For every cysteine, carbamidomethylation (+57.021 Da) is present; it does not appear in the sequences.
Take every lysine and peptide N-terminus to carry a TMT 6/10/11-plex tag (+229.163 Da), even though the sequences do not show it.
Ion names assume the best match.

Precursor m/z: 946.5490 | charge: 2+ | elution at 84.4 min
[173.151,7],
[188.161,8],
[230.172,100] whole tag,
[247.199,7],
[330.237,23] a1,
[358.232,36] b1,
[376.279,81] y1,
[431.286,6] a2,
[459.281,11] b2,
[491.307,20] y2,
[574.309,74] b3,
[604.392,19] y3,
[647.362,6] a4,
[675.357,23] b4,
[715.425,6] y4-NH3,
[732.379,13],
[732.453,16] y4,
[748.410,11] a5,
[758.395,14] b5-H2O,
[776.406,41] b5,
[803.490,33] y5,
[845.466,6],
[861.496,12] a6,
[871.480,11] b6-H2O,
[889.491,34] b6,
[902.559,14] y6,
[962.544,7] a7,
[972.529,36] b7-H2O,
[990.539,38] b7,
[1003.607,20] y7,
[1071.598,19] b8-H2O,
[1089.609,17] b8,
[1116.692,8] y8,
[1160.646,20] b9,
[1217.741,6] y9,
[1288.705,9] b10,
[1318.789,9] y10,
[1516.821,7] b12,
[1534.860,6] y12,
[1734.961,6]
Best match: QTDTTLTVAQLDK
Assignment confidence: very high, 99%
Precursor mass error: +8.8 ppm | Explained intensity: 94% | Backbone bonds with an ion: 12 of 12 | Source protein: Tyrosine--tRNA ligase (tyrS, B8G0N6) | Species: Desulfitobacterium hafniense | Observed mass: 1891.083 Da | Order taken from the database: none

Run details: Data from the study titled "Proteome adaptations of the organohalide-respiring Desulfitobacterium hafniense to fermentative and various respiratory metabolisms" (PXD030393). Organism of origin: Desulfitobacterium hafniense DCB-2. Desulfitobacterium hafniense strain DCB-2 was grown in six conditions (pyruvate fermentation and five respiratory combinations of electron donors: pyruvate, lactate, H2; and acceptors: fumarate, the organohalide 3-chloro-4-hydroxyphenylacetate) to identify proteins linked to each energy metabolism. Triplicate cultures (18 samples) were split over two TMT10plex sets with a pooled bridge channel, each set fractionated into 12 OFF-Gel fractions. Sample details: strain: DCB-2; material: cells; extract: OFF-Gel peptide fraction; fraction: 01. Digested with trypsin. Spectra from Orbitrap Fusion Lumos, fragmentation method HCD.